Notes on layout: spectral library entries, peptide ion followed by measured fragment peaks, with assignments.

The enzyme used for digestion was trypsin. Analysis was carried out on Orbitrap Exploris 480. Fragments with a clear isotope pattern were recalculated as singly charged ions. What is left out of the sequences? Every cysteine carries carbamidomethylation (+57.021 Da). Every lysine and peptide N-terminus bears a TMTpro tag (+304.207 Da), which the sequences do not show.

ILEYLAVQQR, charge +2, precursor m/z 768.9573
110.071 | 82; 115.858 | 16; 118.409 | 19; 119.088 | 17
120.080 | 35; 122.871 | 18; 136.075 | 20 (immonium Y); 162.349 | 19
164.233 | 16; 172.579 | 17; 175.119 | 70 (y1); 175.156 | 19
219.503 | 18; 227.073 | 63; 227.084 | 210; 229.998 | 20
230.169 | 19; 274.786 | 17; 277.720 | 18; 279.085 | 18
305.213 | 70 (intact tag); 390.302 | 63 (a1); 418.297 | 109 (b1); 431.233 | 19 (y3)
569.860 | 23; 660.424 | 44 (b3); 778.778 | 22; 823.486 | 34 (b4)
877.490 | 36 (y7); 936.572 | 20 (b5); 1006.526 | 25 (y8); 1007.610 | 49 (b6)
1119.611 | 90 (y9); 1307.735 | 44; 1360.739 | 23; 1362.752 | 43
1377.764 | 214; 1380.775 | 999; 1536.900 | 544 (parent)
P(correct): 99%

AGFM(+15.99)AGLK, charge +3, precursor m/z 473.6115
110.096 | 43; 120.080 | 305 (immonium F); 138.091 | 34; 143.118 | 71
155.118 | 80; 158.092 | 39; 175.119 | 111; 227.078 | 181
230.170 | 74; 233.180 | 35; 305.214 | 92 (intact tag); 321.209 | 106
323.225 | 51; 329.731 | 55; 335.224 | 58; 348.256 | 40 (a1)
353.713 | 59; 362.235 | 46; 419.257 | 158; 433.271 | 293 (b2)
442.239 | 47; 451.319 | 610 (y1); 459.266 | 155; 463.282 | 70
504.310 | 76; 504.346 | 75; 532.340 | 208; 552.346 | 99 (a3)
558.335 | 143; 564.403 | 111 (y2); 580.340 | 722 (b3); 610.351 | 51
621.424 | 171 (y3); 641.371 | 150; 686.450 | 999; 692.460 | 68 (y4)
705.370 | 33; 714.447 | 54; 727.375 | 193 (b4); 855.435 | 44 (b6)
P(correct): 90%

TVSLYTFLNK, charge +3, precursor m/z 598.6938
110.071 | 997; 120.081 | 999 (immonium F); 136.075 | 923 (immonium Y); 217.134 | 110
221.128 | 153; 227.079 | 608; 230.170 | 219; 305.214 | 301 (intact tag)
388.288 | 291; 406.261 | 124 (b1); 451.320 | 542 (y1); 452.250 | 102
452.283 | 127; 461.304 | 116; 467.321 | 250; 485.281 | 117
499.321 | 303; 505.328 | 167 (b2); 508.342 | 309; 548.336 | 136 (y2-NH3)
565.363 | 622 (y2); 574.353 | 105 (b3-H2O); 589.383 | 191; 592.362 | 641 (b3)
623.368 | 260; 648.919 | 211; 667.394 | 499; 678.447 | 183 (y3)
694.912 | 84 (y9²⁺); 697.365 | 297; 698.366 | 497; 705.445 | 780 (b4)
736.451 | 106; 780.479 | 169; 796.436 | 150; 797.438 | 222
798.440 | 258; 868.511 | 252 (b5); 951.549 | 173 (b6-H2O); 1324.826 | 436
P(correct): 99%

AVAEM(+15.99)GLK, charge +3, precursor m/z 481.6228
110.071 | 41; 143.117 | 103; 167.081 | 45; 177.069 | 57 (M(+15.99)G-CO internal)
195.076 | 35; 201.087 | 55 (AE internal); 205.063 | 76 (M(+15.99)G internal); 213.086 | 78
227.076 | 142; 230.170 | 109; 232.176 | 26; 244.661 | 28
259.074 | 86 (EM(+15.99)-H2O internal); 277.085 | 102 (EM(+15.99) internal); 305.213 | 110 (intact tag); 321.208 | 49
323.224 | 32; 330.111 | 46 (AEM(+15.99)-H2O internal); 348.121 | 32 (AEM(+15.99) internal); 348.220 | 123
348.255 | 83 (a1); 352.734 | 30; 376.250 | 294 (b1); 408.231 | 37
418.297 | 24; 447.323 | 60 (a2); 450.776 | 25; 451.319 | 999 (y1)
475.318 | 663 (b2); 518.363 | 51 (a3); 546.356 | 585 (b3); 564.402 | 106 (y2)
606.340 | 107; 621.423 | 426 (y3); 631.408 | 33; 647.401 | 43 (a4)
675.398 | 599 (b4); 704.460 | 32 (y4-CH4SO); 815.453 | 32 (b6-CH4SO); 879.453 | 56 (b6)
P(correct): 99%

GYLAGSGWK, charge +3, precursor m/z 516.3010
136.075 | 82 (immonium Y); 159.091 | 641 (immonium W); 175.119 | 49; 184.071 | 44
198.087 | 58; 216.113 | 40; 227.080 | 210; 229.093 | 43
230.169 | 87; 305.214 | 103 (intact tag); 321.209 | 87; 323.225 | 51
335.224 | 75; 336.220 | 321; 358.254 | 60; 362.235 | 142 (b1)
390.303 | 99; 418.297 | 792; 451.319 | 999 (y1); 489.371 | 106
498.306 | 45; 507.336 | 63; 508.340 | 340; 519.346 | 63
525.298 | 584 (b2); 584.881 | 46; 610.387 | 63 (a3); 615.432 | 54
616.434 | 323; 620.371 | 134 (b3-H2O); 637.396 | 91 (y2); 638.382 | 632 (b3)
682.414 | 48; 694.418 | 61 (y3); 695.423 | 89; 709.419 | 144 (b4)
715.503 | 80; 765.440 | 154; 911.496 | 52; 943.589 | 82
P(correct): 99%